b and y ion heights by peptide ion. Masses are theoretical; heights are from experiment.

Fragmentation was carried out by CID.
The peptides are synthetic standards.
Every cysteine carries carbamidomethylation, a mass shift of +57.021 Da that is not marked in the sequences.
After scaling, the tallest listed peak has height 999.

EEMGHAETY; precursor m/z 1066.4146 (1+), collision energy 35
584.21	320	b5
620.27	150	y5
655.25	569	b6
677.29	160	y6
784.29	999	b7
808.33	380	y7
885.34	799	b8
937.37	60	y8

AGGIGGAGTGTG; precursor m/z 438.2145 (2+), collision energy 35
129.07	85	b2
177.09	34	y2
186.09	68	b3
234.11	102	y3
299.17	559	b4
335.16	186	y4
356.19	491	b5
392.18	999	y5
413.21	423	b6
463.21	254	y6
484.25	881	b7
520.24	525	y7
541.27	220	b8
577.26	982	y8
642.32	220	b9
690.34	68	y9
699.34	136	b10
747.36	169	y10
800.39	136	b11

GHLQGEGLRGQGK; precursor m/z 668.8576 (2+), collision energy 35
195.09	465	b2
308.17	859	b3
311.65	46	b6^2+
340.16	46	b7^2+
389.21	186	y4
436.23	418	b4
451.25	46	y9^2+
493.25	139	b5
515.28	23	y10^2+
545.32	163	y5
567.29	209	b11^2+
571.82	465	y11^2+
595.80	139	b12^2+
622.29	581	b6
640.35	395	y12^2+
658.40	139	y6
679.32	46	b7
715.42	534	y7
792.40	46	b8
844.46	139	y8
901.48	999	y9
948.50	302	b9
1005.52	70	b10
1029.54	999	y10
1133.58	209	b11
1142.63	488	y11

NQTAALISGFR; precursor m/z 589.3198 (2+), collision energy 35
175.12	20	y1
243.11	360	b2
322.19	60	y2
344.16	100	b3
379.21	500	y3
415.19	130	b4
466.24	999	y4
468.27	60	y9^2+
486.23	150	b5
532.30	100	y10^2+
579.32	559	y5
599.31	120	b6
692.41	300	y6
712.40	280	b7
763.45	589	y7
799.43	290	b8
834.48	340	y8
856.45	20	b9
935.53	809	y9
1003.52	50	b10

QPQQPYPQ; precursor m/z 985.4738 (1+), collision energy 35
354.18	245	b3
407.19	53	y3
482.24	175	b4
504.25	999	y4
579.29	53	b5
632.30	175	y5
742.35	579	b6
760.36	298	y6
839.40	438	b7
857.42	123	y7

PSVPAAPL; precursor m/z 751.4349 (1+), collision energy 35
229.15	60	y2
284.16	20	b3
300.19	40	y3
381.21	20	b4
452.25	40	b5
468.28	589	y5
523.29	999	b6
567.35	70	y6
620.34	180	b7

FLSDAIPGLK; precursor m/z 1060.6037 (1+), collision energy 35
317.22	10	y3
414.27	999	y4
463.22	10	b4
527.36	50	y5
534.26	60	b5
598.39	130	y6
647.34	50	b6
713.42	20	y7
800.45	50	y8
801.41	70	b8
914.50	100	b9

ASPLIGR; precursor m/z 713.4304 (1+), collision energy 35
232.14	80	y2
256.13	80	b3
345.22	130	y3
369.21	929	b4
458.31	80	y4
482.30	629	b5
539.32	180	b6
555.36	999	y5
642.39	110	y6

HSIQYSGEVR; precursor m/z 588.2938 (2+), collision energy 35
175.12	50	y1
225.10	480	b2
274.19	759	y2
338.18	120	b3
387.18	50	b7^2+
403.23	20	y3
419.71	30	y7^2+
460.25	100	y4
466.24	170	b4
476.25	20	y8^2+
501.24	10	b9^2+
519.76	280	y9^2+
547.28	360	y5
629.30	120	b5
710.35	460	y6
716.34	40	b6
773.36	20	b7
838.41	709	y7
902.40	460	b8
951.49	999	y8
1001.47	80	b9
1038.52	649	y9

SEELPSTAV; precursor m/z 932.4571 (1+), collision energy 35
346.12	10	b3
459.21	50	b4
474.26	999	y5
556.26	40	b5
587.34	130	y6
643.29	40	b6
716.38	70	y7
744.34	360	b7
815.38	829	b8

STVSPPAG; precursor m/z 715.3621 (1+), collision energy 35
244.13	100	y3
341.18	999	y4
428.21	290	y5
472.24	40	b5
527.28	20	y6
569.29	10	b6
640.33	300	b7

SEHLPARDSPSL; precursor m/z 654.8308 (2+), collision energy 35
316.19	50	y3
318.16	40	b6^2+
354.14	310	b3
403.22	30	y4
467.22	350	b4
497.24	10	b9^2+
545.77	40	b10^2+
546.79	360	y10^2+
589.28	90	b11^2+
611.31	20	y11^2+
635.31	10	b6
674.35	10	y6
745.38	20	y7
791.42	10	b7
842.44	999	y8
906.44	40	b8
955.52	170	y9
993.47	50	b9